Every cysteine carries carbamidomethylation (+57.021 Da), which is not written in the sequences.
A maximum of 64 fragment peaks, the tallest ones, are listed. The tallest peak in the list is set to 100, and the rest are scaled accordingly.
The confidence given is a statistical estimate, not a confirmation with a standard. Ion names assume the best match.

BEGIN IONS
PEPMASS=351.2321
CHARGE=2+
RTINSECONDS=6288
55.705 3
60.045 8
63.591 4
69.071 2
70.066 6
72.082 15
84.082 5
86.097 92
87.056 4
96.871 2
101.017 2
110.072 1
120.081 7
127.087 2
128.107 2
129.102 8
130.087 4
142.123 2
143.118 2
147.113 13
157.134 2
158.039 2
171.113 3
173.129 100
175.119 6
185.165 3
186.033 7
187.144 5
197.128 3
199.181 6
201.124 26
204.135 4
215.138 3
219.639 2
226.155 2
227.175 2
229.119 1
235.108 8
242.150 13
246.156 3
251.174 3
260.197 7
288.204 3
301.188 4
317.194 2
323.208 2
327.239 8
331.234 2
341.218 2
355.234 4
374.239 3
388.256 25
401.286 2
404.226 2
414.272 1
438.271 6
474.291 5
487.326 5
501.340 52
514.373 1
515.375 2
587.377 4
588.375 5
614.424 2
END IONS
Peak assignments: 147.113: y1; 260.197: y2; 331.234: y3; 388.256: y4; 501.340: y5; 251.174: y5++; 614.424: y6; 201.124: b2; 129.102: y1-H2O; 130.087: y1-NH3; 60.045: a1; 173.129: a2; 143.118: internal IG-CO; 171.113: internal IG; 199.181: internal LI-CO; 227.175: internal LI; 242.150: internal IGA; 355.234: internal LIGA; 84.082: immonium K-NH3; 86.097: immonium L/I
Proposed peptides:
#1 SLIGAIK (prob. 0.99)
Modified residues: none; Share of listed intensity explained: 70%; Bond coverage: 6 of 6; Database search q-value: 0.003; Precursor neutral mass: 700.450 Da; Specificity: one end was not made by the enzyme; Residues whose order the peaks leave open: none

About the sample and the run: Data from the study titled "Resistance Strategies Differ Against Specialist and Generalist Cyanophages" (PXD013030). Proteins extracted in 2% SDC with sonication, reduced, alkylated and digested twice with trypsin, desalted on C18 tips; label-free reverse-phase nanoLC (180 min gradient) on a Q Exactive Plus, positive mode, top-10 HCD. The sample: organism: Synechococcus; treatment: cyanophage infection. The enzyme used for digestion was trypsin. Precursors were fragmented using HCD.